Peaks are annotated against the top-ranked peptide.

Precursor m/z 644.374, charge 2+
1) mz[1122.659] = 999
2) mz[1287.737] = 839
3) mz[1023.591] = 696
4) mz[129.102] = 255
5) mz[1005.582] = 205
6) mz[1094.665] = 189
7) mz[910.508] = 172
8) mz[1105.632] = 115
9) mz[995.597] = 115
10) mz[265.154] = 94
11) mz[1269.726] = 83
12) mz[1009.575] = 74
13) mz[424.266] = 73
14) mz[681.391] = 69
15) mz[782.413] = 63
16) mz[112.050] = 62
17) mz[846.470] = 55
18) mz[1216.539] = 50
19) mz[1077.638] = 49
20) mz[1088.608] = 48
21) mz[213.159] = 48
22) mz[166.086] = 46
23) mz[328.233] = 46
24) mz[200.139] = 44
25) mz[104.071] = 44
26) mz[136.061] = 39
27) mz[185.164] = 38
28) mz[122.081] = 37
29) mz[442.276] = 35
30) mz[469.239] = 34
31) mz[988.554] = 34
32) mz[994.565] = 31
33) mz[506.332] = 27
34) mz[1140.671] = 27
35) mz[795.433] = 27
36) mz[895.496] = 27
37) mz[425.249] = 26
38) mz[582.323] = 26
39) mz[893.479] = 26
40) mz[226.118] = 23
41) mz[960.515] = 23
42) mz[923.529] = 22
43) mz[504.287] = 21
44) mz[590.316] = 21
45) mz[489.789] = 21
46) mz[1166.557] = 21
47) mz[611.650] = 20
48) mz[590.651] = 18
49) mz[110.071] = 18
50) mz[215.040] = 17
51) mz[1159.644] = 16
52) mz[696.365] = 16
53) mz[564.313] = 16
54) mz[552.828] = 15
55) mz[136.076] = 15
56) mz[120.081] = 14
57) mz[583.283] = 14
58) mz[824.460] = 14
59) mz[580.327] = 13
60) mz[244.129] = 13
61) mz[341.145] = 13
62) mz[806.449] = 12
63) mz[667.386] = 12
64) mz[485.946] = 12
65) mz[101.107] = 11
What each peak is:
  166.086 y1 +F
  265.154 y2 +V
  506.332 y4 +KI
  846.470 y7 +PQD
  960.515 y8 +N
  1088.608 y9 +K
  1159.644 y10 +A
  580.327 y10++
  200.139 b2 +KA
  328.233 b3 +K
  442.276 b4 +N
  667.386 b6 +PQ
  782.413 b7 +D
  910.508 b8 +K
  1023.591 b9 +I
  1122.659 b10 +V
  424.266 b4-H2O
  425.249 b4-NH3
  893.479 b8-NH3
  1005.582 b9-H2O
  1105.632 b10-NH3
  552.828 b10-H2O++
  101.107 a1
  995.597 a9
  1094.665 a10
  1287.737 precursor
  185.164 int(IV-CO)
  213.159 int(IV)
  226.118 int(PQ)
  244.129 int(DK)
  341.145 int(PQD)
  469.239 int(PQDK)
  582.323 int(PQDKI)
  681.391 int(PQDKIV)
  120.081 Imm-F
Assignment: KAKNPQDKIVF - 99%
Modified residues: none
Theoretical neutral mass: 1286.7347 Da
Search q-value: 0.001
Taxon: Homo sapiens

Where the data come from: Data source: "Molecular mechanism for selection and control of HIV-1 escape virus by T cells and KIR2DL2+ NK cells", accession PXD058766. The study's record names Homo sapiens and Human immunodeficiency virus 1. Protease: none. The experiment used Q Exactive HF as its mass spectrometer.